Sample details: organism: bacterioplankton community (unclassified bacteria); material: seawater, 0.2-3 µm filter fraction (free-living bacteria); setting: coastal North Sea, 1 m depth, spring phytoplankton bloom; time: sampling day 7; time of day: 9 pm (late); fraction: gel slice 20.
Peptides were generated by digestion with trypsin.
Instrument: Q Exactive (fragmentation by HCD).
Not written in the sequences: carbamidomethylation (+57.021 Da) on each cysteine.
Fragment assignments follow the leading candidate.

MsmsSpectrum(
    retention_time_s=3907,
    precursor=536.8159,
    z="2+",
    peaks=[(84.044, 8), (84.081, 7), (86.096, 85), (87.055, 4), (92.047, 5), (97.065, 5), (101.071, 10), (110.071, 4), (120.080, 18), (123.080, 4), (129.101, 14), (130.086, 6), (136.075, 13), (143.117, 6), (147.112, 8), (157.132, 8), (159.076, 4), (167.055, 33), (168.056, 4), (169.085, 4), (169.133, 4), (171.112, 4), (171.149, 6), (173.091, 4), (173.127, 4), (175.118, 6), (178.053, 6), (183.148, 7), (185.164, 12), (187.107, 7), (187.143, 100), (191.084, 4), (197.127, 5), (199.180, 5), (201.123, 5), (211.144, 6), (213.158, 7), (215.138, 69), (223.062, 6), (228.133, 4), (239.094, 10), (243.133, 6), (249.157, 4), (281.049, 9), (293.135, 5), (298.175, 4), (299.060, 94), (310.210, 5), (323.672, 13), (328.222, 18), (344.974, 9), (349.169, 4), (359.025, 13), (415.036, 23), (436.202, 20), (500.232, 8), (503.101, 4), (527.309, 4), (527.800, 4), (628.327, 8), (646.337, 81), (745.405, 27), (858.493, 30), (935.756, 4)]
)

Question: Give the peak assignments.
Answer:
- y1, 147.112
- y3, 349.169
- y4, 436.202
- y6, 646.337
- y6(2+), 323.672
- y7, 745.405
- y8, 858.493
- b2, 215.138
- b3, 328.222
- y1-H2O, 129.101
- y1-NH3, 130.086
- y6-H2O, 628.327
- b2-H2O, 197.127
- b3-H2O, 310.210
- a2, 187.143
- IS-CO internal, 173.127
- PI-CO internal, 183.148
- LV-CO internal, 185.164
- IS internal, 201.123
- PI internal, 211.144
- LV internal, 213.158
- PIS internal, 298.175
- PISSD internal, 500.232
- imm(K-NH3), 84.081
- imm(L/I), 86.096

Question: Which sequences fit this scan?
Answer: TLLVPISSDK
Assignment confidence: very high

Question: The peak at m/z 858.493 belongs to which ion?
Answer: m/z 858.493 corresponds to y8, i.e. the last 8 residues (LVPISSDK), charge 1+.

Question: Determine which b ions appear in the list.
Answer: b2 and b3.